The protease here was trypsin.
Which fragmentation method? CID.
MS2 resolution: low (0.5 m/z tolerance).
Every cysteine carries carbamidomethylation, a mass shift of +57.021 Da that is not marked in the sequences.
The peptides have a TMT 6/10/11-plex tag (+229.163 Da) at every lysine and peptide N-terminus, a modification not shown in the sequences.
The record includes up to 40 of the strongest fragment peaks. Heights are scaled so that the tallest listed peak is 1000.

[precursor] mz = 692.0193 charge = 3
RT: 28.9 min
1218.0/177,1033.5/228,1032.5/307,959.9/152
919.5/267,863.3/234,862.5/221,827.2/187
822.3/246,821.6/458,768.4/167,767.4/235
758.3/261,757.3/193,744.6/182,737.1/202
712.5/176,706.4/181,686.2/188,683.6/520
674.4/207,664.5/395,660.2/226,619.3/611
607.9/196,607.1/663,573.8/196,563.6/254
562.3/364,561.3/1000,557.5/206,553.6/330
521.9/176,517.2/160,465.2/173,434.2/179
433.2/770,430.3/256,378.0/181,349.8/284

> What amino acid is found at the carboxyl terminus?
It is lysine (K).

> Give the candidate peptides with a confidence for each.
ESDWDGIIACHQGK, probability 99%

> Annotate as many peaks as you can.
349.8 [y4^2], 433.2 [y2], 434.2 [y2 13C], 465.2 [y6^2], 517.2 [b7^2], 521.9 [y7^2], 561.3 [y3 or b3], 607.1 [y9^2], 664.5 [y10^2], 686.2 [parent-H2O^3], 757.3 [b11^2 or y11^2], 821.6 [b12^2], 862.5 [b5], 919.5 [b6], 1032.5 [b7], 1033.5 [b7 13C]

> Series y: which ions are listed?
y2, y4, y6, y7, y9 and y10.

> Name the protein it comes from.
WD repeat-containing protein 36 (WDR36, Q8NI36), residues 398 to 411.